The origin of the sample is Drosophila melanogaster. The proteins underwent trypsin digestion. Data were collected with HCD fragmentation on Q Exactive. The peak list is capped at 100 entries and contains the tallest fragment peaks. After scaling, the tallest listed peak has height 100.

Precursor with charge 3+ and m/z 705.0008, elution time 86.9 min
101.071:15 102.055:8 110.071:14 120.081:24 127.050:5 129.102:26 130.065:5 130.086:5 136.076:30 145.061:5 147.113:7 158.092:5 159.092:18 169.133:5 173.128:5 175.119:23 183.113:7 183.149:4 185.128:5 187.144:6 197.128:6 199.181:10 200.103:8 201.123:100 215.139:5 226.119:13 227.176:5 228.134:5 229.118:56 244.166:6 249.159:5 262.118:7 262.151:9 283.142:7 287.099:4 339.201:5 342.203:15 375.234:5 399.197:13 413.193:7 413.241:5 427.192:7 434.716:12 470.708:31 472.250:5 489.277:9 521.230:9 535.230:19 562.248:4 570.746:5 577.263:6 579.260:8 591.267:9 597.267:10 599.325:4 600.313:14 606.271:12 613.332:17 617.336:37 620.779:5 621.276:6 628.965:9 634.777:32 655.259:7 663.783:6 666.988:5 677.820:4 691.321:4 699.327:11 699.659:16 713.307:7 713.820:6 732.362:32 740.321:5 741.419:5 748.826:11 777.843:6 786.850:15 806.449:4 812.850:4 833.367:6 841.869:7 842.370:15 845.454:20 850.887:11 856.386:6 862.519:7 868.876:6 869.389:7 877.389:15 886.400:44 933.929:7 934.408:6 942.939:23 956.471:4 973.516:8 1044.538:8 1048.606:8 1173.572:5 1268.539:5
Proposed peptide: DLLAQFVDEAQLDQNISR + a calcium ion in place of two protons (+37.947 Da) (site open) (confidence 90%)
Protein match: IP09819p (Dmel\CG15602, Q4QQ70) | Protein positions: 188-205
Ion assignments: 201.123 a2, 229.118 b2, 886.400 y15^2, 617.336 y5, 732.362 y6, 120.081 immonium F, 175.119 y1, 942.939 y16^2, 845.454 y7, 699.659 parent-17^3 iso1, 842.370 y14-17^2, 342.203 b3, 101.071 immonium Q, 786.850 y13^2, 877.389 y15-18^2, 600.313 y5-17, 699.327 parent-17^3, 850.887 y14^2, 199.181 LL-28 internal, 489.277 y4, 591.267 y15^3, 262.151 y2, 628.965 y16^3, 200.103 AQ internal, 1044.538 y9, 973.516 y8, 102.055 immonium E, 713.307 y12^2, 841.869 y14-18^2, 933.929 y16-18^2, 777.843 y13-18^2, 663.783 y11^2, 472.250 y4-17, 375.234 y3, 1173.572 y10, 227.176 LL internal, 413.241 b4, 185.128 LA internal, 1268.539 b11, 228.134 NI internal, 158.092 y1-17, 599.325 y5-18, 956.471 y8-17